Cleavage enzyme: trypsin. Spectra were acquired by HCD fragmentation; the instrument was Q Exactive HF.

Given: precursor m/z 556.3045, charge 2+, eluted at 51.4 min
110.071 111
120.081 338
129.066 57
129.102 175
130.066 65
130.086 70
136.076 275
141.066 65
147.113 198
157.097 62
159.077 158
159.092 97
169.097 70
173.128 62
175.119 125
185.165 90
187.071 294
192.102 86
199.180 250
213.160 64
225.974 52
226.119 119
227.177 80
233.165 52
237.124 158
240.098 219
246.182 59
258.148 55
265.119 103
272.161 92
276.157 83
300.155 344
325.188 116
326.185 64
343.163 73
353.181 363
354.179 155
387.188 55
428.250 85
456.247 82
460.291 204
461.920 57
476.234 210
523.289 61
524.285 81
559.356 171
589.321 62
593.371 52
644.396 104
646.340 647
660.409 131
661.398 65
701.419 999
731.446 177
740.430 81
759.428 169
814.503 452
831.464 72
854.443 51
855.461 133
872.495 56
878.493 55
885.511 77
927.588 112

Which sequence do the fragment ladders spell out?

The 2+ precursor ion, m/z 556.3045, has neutral mass 1110.594 Da.

y series, read from the C-terminus, beginning at water plus a proton (19.018):
y1 147.113: +128.095 = K
y2 276.157: +129.044 = E
y4 476.234: +200.077 = a gap that fits A + E (order open)
y5 589.321: +113.087 = L/I
y6 646.340: +57.019 = G
y7 759.428: +113.088 = L/I
Intact peptide (MH+) less the final y ion: 352.17 = an unresolved gap

b ions read from the N-terminal end; the starting point is a proton (1.007):
b? 240.098: +239.091 = an unresolved gap
b? 353.181: +113.083 = L/I
b? 523.289: +170.108 = a gap that fits A + V, or G + L/I (order open)

Combined: <gap 239.091>LLGL<gap 200.077>EK. These steps give only the mass of each gap. L = Leu or Ile.

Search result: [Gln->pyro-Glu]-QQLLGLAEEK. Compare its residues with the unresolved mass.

Gap 239.091 -> [Gln->pyro-Glu]-QQ (239.091)
Gap 200.077 -> AE (200.080)
Peptide mass: 1110.592 Da (calculated).

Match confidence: 99%
Fragment annotation:
129.102,y1-H2O+
130.086,y1-NH3+
147.113,y1+
240.098,b2+
258.148,y2-H2O+
276.157,y2+
325.188,a3+
353.181,b3+
387.188,y3-H2O+
428.250,y8-NH3++
476.234,y4+
523.289,b5+
589.321,y5+
646.340,y6+
759.428,y7+